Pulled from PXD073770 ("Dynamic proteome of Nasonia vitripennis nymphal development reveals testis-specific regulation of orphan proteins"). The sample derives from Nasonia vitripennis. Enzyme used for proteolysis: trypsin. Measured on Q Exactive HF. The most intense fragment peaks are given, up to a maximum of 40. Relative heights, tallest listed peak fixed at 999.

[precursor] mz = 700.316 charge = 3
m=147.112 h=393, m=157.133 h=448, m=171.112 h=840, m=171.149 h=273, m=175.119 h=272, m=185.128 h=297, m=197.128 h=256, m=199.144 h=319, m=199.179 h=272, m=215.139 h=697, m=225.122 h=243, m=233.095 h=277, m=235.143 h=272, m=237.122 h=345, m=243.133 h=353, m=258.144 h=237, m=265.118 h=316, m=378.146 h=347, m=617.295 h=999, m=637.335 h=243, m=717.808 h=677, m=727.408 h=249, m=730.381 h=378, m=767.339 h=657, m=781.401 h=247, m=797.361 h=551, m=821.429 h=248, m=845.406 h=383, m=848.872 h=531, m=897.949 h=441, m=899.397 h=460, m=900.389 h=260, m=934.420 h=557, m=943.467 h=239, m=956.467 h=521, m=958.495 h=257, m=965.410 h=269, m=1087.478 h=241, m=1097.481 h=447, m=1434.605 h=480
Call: AVMTYVSSYYHC[Carbamidomethyl]FSGAQK
How sure: high
Chemical formula: C94H135N23O28S2 | Calculated mass: 2097.9288 Da | Intensity explained: 41% | Bonds covered: 9 of 17 | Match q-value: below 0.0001 | Measured neutral mass: 2097.926 Da | Order not fixed by the main ion series: A1-V2, T4-Y5, S7-Y9, F13-Q17
What each peak is: b2 at 171.11, y12^2 at 717.81, y13^2 at 767.34, y8 at 934.42, y7 at 797.36, y12 at 1434.61, y15^2 at 899.40, y9 at 1097.48, y1 at 147.11, y5-17^2 at 237.12, TY internal at 265.12, MT internal at 233.10, y6 at 637.34, y2-17 at 258.14
Looks chimeric with: EIEALDLPPM[Oxidation]EK [z=2] - b2 at 243.13, y5 at 617.30, y6 at 730.38, y7 at 845.41, y8 at 958.50